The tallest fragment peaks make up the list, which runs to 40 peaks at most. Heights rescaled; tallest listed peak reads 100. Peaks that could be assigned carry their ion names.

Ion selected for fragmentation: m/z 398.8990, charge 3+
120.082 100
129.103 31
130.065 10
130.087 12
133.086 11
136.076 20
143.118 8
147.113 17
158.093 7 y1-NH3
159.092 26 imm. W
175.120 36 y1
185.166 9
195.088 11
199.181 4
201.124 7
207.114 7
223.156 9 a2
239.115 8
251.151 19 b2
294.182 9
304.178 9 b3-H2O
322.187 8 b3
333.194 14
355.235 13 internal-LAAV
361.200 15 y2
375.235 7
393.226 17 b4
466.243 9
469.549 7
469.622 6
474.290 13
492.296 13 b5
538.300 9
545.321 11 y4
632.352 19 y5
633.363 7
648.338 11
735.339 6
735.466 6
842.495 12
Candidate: HLAAVASALWR
Chance of being right: 0.99
Alternative assignments: -
Modifications: none; Calculated mass: 1193.6669 Da; Mass error: +6.9 ppm; Backbone bonds with an ion: 8 of 10; Species: Homo sapiens; Measured neutral mass: 1193.675 Da; Residues the ladder does not order: H1-L2, A8-L9

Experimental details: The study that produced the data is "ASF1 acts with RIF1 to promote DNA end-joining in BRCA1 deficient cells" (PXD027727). Species of origin: Homo sapiens. Recorded for this sample: strain: HEK293T; material: cells; genotype: SFB tag knock-in at endogenous RIF1 N-terminus; treatment: bait: SFB-RIF1; extract: chromatin fraction, tandem affinity purification. Digestion: trypsin. Instrument: Q Exactive HF; fragmentation: HCD.